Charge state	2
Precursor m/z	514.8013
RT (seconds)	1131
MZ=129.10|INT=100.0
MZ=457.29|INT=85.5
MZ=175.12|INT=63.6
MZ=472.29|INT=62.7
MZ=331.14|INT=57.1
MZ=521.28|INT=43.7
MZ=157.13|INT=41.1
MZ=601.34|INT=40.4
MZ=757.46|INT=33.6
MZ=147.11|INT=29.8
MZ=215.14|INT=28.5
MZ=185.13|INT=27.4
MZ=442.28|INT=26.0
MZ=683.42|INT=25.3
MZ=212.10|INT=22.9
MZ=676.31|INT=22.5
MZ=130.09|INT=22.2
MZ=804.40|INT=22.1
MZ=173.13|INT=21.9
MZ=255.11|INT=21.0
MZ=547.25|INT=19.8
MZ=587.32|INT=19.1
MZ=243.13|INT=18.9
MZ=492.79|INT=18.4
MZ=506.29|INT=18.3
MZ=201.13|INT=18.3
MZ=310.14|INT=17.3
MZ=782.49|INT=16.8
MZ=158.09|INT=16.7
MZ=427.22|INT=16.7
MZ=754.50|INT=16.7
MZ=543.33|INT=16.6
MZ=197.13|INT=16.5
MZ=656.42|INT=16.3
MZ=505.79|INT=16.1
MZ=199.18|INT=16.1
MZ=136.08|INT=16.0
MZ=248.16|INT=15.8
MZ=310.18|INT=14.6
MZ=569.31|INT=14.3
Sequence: DRTLTPLGR, probability 99%
Modifications: none | Molecular formula: C43H77N15O14 | Theoretical neutral mass: 1027.5774 Da | Matched intensity: 36% | Cleavages seen: 6 of 8 | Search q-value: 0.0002 | Source protein: Serine/threonine-protein phosphatase PGAM5, mitochondrial (PGAM5, Q96HS1) | Organism: Homo sapiens | Measured neutral mass: 1027.588 Da | Residues the ladder does not order: P6-G8
Explained peaks: 175.12: y1, 442.28: y4, 543.33: y5, 656.42: y6, 757.46: y7, 457.29: y8^2, 587.32: b5, 158.09: y1-NH3, 255.11: b2-NH3, 569.31: b5-H2O, 505.79: parent-H2O^2, 506.29: parent-NH3^2, 472.29: int RTLT

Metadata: Source organism: Homo sapiens. Experimental condition: strain: HEK293T; material: cells; treatment: mitomycin C; dose: 100 ng/ml; time: 24 h; extract: tandem affinity purification (streptavidin and S-protein beads). Proteins were cut into peptides with trypsin. Setup: Q Exactive, HCD.